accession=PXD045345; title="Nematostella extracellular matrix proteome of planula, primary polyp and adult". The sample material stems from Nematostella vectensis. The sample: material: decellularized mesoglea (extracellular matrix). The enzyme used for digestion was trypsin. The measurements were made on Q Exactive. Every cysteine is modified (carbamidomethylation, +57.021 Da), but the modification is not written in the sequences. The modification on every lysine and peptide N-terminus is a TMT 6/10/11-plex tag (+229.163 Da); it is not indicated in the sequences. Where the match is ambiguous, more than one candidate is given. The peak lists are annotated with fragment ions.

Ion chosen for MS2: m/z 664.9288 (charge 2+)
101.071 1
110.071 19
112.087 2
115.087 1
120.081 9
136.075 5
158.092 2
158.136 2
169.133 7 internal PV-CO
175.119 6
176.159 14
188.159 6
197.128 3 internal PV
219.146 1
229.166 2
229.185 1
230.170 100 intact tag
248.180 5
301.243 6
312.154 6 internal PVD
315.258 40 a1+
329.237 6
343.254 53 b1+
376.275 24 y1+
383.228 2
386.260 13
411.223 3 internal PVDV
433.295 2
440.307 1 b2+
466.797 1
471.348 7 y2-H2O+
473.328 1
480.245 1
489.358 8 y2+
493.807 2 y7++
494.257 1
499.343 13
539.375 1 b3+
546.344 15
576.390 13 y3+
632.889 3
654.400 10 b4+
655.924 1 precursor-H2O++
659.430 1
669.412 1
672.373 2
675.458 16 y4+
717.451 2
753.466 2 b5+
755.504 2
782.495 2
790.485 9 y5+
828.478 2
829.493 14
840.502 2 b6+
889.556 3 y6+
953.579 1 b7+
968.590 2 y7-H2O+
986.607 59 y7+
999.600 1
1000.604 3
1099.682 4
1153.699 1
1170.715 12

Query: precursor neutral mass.
Evaluating 2 × (m/z − 1.00728) gives 1327.843 Da.

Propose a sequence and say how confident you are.
IPVDVSLK
Probability correct: 0.99

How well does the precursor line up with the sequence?
By calculation the m/z is 664.9313, which means an error of -3.8 ppm.